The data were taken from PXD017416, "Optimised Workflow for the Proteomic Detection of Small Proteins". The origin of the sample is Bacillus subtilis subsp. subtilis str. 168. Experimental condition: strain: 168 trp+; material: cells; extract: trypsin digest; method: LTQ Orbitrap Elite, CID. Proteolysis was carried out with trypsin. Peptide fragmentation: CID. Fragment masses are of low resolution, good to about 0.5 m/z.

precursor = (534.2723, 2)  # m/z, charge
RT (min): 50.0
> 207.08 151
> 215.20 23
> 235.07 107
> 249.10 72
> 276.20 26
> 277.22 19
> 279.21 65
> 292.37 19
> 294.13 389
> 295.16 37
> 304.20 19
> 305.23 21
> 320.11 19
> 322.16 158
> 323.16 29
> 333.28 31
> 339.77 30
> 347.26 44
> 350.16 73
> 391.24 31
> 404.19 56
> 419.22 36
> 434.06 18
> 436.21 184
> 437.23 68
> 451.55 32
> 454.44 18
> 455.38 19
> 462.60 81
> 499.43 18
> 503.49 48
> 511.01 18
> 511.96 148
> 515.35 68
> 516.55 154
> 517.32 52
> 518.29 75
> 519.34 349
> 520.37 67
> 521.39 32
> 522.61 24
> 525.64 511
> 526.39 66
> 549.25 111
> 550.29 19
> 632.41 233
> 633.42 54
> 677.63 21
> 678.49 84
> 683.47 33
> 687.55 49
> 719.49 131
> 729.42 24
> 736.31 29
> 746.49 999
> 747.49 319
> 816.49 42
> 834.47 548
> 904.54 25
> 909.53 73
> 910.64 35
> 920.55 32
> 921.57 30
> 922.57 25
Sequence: (cam)-TYNIGDTVK
Probability correct: 0.80
Other contenders: something else - 0.20
Explained peaks:
y_3	347.26
y_5	519.34
y_6	632.41
y_7	746.49
y_8	909.53
b_2	322.16
b_3	436.21
b_4	549.25
y_7-NH3	729.42
b_2-H2O	304.20
b_3-NH3	419.22
b_8-NH3	904.54
a_2	294.13
precursor-H2O(2+)	525.64
b_3 iso1	437.23
y_5 iso1	520.37
b_4 iso1	550.29
y_6 iso1	633.42
y_7 iso1	747.49
y_8 iso1	910.64